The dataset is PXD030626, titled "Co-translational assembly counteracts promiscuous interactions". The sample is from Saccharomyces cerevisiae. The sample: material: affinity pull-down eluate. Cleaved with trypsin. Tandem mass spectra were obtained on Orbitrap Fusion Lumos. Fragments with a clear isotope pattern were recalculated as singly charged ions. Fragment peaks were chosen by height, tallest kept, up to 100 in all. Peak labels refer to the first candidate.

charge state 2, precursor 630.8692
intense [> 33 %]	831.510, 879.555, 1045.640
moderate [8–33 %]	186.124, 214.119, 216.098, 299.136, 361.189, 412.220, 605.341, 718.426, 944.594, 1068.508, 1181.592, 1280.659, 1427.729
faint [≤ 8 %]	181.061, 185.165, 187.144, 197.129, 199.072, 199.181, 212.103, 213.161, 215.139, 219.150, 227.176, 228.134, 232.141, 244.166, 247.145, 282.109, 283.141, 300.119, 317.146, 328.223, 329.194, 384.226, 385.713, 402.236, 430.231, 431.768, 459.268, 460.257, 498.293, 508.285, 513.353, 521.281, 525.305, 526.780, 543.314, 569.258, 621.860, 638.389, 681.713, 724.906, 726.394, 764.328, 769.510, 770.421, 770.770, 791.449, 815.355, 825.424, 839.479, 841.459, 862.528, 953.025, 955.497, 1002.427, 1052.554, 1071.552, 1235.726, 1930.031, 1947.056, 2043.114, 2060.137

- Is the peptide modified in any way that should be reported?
  No modification to report.

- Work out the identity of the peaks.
  199.072 b2-NH3; 216.098 b2; 232.141 y2; 299.136 b3-H2O; 300.119 b3-NH3; 317.146 b3; 328.223 internal TII; 402.236 a4; 412.220 b4-H2O; 430.231 b4; 508.285 y4; 525.305 b5-H2O; 543.314 b5; 605.341 y5; 621.860 precursor-H2O^2; 638.389 b6-H2O; 718.426 y6; 831.510 y7; 944.594 y8; 1045.640 y9

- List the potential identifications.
  SQTIILPIYGR
Estimated confidence: 0.99